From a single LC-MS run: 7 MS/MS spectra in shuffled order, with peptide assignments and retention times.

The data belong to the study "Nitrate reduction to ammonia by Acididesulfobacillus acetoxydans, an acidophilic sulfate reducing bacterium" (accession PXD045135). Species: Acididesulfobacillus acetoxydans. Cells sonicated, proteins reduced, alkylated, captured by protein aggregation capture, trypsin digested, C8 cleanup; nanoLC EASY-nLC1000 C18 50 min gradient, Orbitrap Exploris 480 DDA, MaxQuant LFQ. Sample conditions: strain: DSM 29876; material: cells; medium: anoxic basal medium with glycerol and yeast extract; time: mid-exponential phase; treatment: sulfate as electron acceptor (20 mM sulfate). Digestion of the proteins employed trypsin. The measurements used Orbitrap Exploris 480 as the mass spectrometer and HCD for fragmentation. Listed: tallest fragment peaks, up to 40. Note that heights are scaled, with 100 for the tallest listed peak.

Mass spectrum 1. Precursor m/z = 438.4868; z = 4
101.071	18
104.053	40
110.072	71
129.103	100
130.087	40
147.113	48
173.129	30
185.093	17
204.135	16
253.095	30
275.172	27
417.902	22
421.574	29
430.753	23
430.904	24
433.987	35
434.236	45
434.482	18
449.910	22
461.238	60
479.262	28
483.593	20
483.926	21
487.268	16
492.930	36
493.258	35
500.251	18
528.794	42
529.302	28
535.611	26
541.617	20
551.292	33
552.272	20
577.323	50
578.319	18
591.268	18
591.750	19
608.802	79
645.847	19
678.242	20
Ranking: {"EVRDTSLRVPHGEAGK": 0.99}
Peak identities:
m/z 129.103: y1-H2O
m/z 110.072: immonium H
m/z 461.238: y5
m/z 577.323: b10^2
m/z 147.113: y1
m/z 434.236: prec-H2O^4 13C
m/z 528.794: b9^2
m/z 130.087: y1-NH3
m/z 492.930: b13^3
m/z 433.987: prec-H2O^4
m/z 479.262: b8^2
m/z 275.172: y3
m/z 535.611: b15^3
m/z 430.904: b11^3
m/z 417.902: y12^3
m/z 449.910: b12^3
m/z 645.847: b11^2
m/z 500.251: b4
m/z 204.135: y2
Retention time: 8.6 min

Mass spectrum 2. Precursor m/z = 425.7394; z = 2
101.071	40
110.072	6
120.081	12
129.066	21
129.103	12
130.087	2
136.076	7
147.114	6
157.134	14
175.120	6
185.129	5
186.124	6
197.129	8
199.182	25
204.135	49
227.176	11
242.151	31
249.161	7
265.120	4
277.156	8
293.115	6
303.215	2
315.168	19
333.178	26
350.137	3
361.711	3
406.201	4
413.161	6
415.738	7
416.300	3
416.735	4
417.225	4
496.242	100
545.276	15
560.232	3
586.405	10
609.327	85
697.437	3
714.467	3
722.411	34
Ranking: {"GALLYEGK": 0.99}
Peak identities:
m/z 496.242: y4
m/z 609.327: y5
m/z 204.135: y2
m/z 101.071: a2
m/z 722.411: y6
m/z 242.151: b3
m/z 333.178: y3
m/z 199.182: LL-CO internal
m/z 129.066: b2
m/z 315.168: y3-H2O
m/z 157.134: AL-CO internal
m/z 129.103: y1-H2O
m/z 227.176: LL internal
m/z 277.156: LY internal
m/z 136.076: immonium Y
m/z 249.161: LY-CO internal
m/z 147.114: y1
m/z 293.115: YE internal
m/z 186.124: y2-H2O
m/z 185.129: AL internal
m/z 416.735: prec-H2O^2
m/z 406.201: LYE internal
m/z 265.120: YE-CO internal
m/z 417.225: prec-NH3^2
m/z 350.137: YEG internal
m/z 361.711: y6^2
m/z 130.087: y1-NH3
Likely interfering peptide: HGM(ox)AFQGLLKR, 3+, precursor 425.24. Ions: y1 175.120, y2 303.215, b4 413.161, y3 416.300, b5 560.232, y5 586.405, y6 714.467
Retention time: 14.5 min

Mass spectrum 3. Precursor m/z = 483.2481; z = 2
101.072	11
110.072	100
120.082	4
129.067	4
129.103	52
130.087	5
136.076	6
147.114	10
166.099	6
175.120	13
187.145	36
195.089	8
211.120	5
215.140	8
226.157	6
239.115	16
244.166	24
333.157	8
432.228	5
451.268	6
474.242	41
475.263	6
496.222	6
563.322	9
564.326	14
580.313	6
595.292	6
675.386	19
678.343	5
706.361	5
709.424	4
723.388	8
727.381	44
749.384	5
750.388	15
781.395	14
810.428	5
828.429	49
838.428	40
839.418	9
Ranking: {"HTFEYLR": 0.99}
Peak identities:
m/z 110.072: immonium H
m/z 828.429: y6
m/z 727.381: y5
m/z 474.242: prec-H2O^2
m/z 239.115: b2
m/z 175.120: y1
m/z 580.313: y4
m/z 451.268: y3
m/z 136.076: immonium Y
m/z 211.120: a2
m/z 120.082: immonium F
Retention time: 14.9 min

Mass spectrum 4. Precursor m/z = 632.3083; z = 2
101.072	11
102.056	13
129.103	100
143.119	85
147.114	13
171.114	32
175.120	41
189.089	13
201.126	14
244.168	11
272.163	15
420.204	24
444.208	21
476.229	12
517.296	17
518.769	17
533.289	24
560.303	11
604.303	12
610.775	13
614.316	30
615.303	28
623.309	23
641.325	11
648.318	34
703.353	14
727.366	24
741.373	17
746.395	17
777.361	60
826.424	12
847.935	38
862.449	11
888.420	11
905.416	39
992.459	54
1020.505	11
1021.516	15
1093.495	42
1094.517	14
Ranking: {"GITSQEDLMNR": 0.99}
Peak identities:
m/z 143.119: a2
m/z 777.361: y6
m/z 992.459: y8
m/z 1093.495: y9
m/z 175.120: y1
m/z 905.416: y7
m/z 648.318: y5
m/z 171.114: b2
m/z 420.204: y3
m/z 533.289: y4
m/z 623.309: prec-H2O^2
m/z 444.208: y7-H2O^2
m/z 272.163: b3
m/z 102.056: immonium E
m/z 189.089: TS internal
m/z 244.168: a3
m/z 101.072: immonium Q
Retention time: 16.5 min

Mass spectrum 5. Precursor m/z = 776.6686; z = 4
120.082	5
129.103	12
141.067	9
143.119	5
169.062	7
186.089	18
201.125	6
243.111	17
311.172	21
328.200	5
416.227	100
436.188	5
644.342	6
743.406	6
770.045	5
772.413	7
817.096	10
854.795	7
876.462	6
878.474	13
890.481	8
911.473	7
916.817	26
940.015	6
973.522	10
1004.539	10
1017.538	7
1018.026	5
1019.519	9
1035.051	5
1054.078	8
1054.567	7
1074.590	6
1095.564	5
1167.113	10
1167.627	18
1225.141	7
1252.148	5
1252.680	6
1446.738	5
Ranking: {"ANGLDALNDLVEKAQALGYKEFVLDPGSR": 0.90}
Peak identities:
m/z 416.227: y4
m/z 916.817: y25^3
m/z 186.089: b2
m/z 243.111: b3
m/z 878.474: y24^3
m/z 1004.539: y18^2
m/z 817.096: y22^3
m/z 973.522: y27^3
m/z 1019.519: y9
m/z 890.481: y8
m/z 1054.078: y19^2
m/z 169.062: b2-NH3
m/z 1225.141: y22^2
m/z 854.795: y23^3
m/z 772.413: prec-NH3^4
m/z 940.015: y17^2
m/z 743.406: y7
m/z 644.342: y6
m/z 328.200: KAQ internal
m/z 120.082: immonium F
Retention time: 49.8 min

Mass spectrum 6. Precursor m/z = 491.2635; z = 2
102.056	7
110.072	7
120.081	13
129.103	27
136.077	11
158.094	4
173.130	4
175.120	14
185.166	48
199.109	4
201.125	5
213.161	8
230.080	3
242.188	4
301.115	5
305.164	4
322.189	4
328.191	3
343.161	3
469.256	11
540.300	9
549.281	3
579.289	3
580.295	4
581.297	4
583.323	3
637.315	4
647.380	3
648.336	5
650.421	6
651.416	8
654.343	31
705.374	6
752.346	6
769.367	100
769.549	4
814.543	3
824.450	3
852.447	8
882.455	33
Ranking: {"VLDNAFFR": 0.99}
Peak identities:
m/z 769.367: y6
m/z 185.166: a2
m/z 882.455: y7
m/z 654.343: y5
m/z 175.120: y1
m/z 120.081: immonium F
m/z 469.256: y3
m/z 540.300: y4
m/z 213.161: b2
m/z 752.346: y6-NH3
m/z 301.115: DNA internal
m/z 322.189: y2
m/z 637.315: y5-NH3
m/z 158.094: y1-NH3
m/z 305.164: y2-NH3
m/z 328.191: b3
m/z 230.080: DN internal
m/z 343.161: LDN internal
Retention time: 26.7 min

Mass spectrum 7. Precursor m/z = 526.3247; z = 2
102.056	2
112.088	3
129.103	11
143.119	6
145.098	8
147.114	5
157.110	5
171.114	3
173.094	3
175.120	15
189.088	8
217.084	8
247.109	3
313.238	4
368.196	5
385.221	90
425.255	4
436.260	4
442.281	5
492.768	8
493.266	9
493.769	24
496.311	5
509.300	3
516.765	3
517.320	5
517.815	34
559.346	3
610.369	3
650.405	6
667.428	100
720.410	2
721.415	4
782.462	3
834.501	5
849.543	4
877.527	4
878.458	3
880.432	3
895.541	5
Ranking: {"RLDPKPGLR": 0.99}
Peak identities:
m/z 667.428: y6
m/z 385.221: b3
m/z 517.815: prec-NH3^2
m/z 175.120: y1
m/z 143.119: GL-CO internal
m/z 650.405: y6-NH3
m/z 517.320: prec-H2O^2
m/z 442.281: y4
m/z 368.196: b3-NH3
m/z 895.541: y8
m/z 157.110: y1-H2O
m/z 425.255: y4-NH3
m/z 877.527: b8
m/z 782.462: y7
m/z 112.088: immonium R-NH3
m/z 171.114: GL internal
m/z 610.369: b5
Retention time: 6.5 min